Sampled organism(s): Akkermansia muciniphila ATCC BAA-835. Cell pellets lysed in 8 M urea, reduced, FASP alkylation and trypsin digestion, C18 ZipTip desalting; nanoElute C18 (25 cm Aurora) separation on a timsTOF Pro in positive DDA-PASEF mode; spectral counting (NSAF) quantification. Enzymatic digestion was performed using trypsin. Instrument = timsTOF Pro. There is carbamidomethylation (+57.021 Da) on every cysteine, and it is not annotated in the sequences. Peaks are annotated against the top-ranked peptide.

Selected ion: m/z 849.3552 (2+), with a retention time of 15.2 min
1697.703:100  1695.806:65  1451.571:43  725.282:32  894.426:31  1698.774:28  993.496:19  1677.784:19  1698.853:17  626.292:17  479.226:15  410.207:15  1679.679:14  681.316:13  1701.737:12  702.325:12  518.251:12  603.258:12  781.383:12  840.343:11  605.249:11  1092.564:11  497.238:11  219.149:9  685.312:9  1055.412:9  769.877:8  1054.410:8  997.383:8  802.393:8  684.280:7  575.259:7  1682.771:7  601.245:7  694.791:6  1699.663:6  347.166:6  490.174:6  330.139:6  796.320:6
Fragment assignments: y7 at 725.282 | y8 at 796.320 | y11 at 997.383 | y12 at 1054.410 | y13^2+ at 601.245 | y15 at 1451.571 | b3 at 410.207 | b4 at 497.238 | b4-H2O at 479.226 | b5-H2O at 626.292 | a2 at 219.149 | parent-H2O^2+ at 840.343 | parent at 1697.703 | y12 iso1 at 1055.412
Shortlist:
  FVYSFGGGSADGN[Deamidated]GSM[Oxidation]K (75%)
Neutral mass: 1696.696 Da